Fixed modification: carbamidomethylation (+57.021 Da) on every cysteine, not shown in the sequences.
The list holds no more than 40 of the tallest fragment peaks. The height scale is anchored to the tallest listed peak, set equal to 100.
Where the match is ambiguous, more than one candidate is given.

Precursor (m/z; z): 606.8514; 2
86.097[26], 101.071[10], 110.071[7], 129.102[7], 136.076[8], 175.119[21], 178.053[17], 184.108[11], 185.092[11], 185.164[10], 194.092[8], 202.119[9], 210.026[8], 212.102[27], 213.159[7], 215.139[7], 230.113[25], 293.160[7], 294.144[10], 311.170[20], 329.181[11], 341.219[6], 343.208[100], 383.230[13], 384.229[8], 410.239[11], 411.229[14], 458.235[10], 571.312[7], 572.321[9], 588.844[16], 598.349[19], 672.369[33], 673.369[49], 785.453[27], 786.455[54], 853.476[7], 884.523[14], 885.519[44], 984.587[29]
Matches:
1. QTVVLTIDPAR [confident]
Error: +0.7 ppm; Explained intensity: 55%; Cleavages seen: 8 of 10; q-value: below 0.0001; Protein match: Anion-transporting ATPase (RAM_45415, A0A9R0UE75); Taxon: Amycolatopsis mediterranei; Precursor neutral mass: 1211.688 Da; Order not shown by the fragments: Q1-T2, P9-A10
Fragment annotation: 86.097 imm. L/I | 101.071 a_1 | 175.119 y_1 | 185.164 internal VL-CO | 202.119 a_2 | 212.102 b_2-H2O | 213.159 internal VL | 215.139 internal LT | 230.113 b_2 | 311.170 b_3-H2O | 329.181 b_3 | 343.208 y_3 | 384.229 y_7-H2O²⁺ | 410.239 b_4-H2O | 411.229 b_4-NH3 | 458.235 y_4 | 571.312 y_5 | 672.369 y_6 | 785.453 y_7 | 853.476 b_8-NH3 | 884.523 y_8

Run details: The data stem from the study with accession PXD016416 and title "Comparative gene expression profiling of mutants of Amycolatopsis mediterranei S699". Derived from Amycolatopsis mediterranei S699. Recorded for this sample: material: cells. Protease: trypsin. Source instrument: Q Exactive.